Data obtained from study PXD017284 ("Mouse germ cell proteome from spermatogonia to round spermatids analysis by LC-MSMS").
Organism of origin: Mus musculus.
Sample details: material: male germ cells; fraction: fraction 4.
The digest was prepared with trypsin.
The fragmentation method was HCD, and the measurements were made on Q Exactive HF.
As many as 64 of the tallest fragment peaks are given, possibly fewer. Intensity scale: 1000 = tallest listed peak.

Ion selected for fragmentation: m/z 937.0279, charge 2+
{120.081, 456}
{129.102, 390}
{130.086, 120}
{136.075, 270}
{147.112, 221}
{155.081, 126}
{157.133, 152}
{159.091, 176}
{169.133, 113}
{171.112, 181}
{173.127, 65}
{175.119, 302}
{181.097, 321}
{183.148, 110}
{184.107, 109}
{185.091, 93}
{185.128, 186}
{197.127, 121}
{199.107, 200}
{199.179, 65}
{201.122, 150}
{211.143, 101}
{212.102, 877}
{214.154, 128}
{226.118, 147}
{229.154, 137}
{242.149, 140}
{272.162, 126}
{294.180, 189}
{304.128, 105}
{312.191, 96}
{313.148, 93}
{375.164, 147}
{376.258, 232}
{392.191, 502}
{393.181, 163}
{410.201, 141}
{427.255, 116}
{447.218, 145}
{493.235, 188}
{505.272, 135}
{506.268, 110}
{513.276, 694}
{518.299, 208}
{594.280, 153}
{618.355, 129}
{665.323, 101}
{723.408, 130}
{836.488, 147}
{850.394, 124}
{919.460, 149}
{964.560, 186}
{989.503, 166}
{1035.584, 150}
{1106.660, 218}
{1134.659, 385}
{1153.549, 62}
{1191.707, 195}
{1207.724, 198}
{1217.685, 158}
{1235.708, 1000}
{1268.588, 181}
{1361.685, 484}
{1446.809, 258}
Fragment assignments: y2 +LP at 229.154, y4 +PT at 427.255, b4 at 513.276, b6 +PL at 723.408, b7 +L at 836.488, b8 +Q at 964.560, b9 +A at 1035.584, b9 2+ at 518.299, b10 +V at 1134.659, b11 +T at 1235.708, b11 2+ at 618.355, b13 +PN at 1446.809, y2-H2O at 211.143, y3-H2O at 312.191, b11-H2O at 1217.685, a10 at 1106.660, TPN internal at 313.148, TPNP internal at 410.201
Suggested sequence: RIQDPLLQAVTPNPTLP (secure)
Modifications: none
Chemical formula: C84H141N23O25
Precursor error: -3.0 ppm
Share of listed intensity explained: 32%
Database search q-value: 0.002
Protein match: tRNA (guanine-N(7)-)-methyltransferase (Mettl1, Q9Z120)
Position in protein: 252-268
Protein's organism: Mus musculus
Stretches of unproven order: R1-D4, P5-L6, P12-N13, P14-T15, L16-P17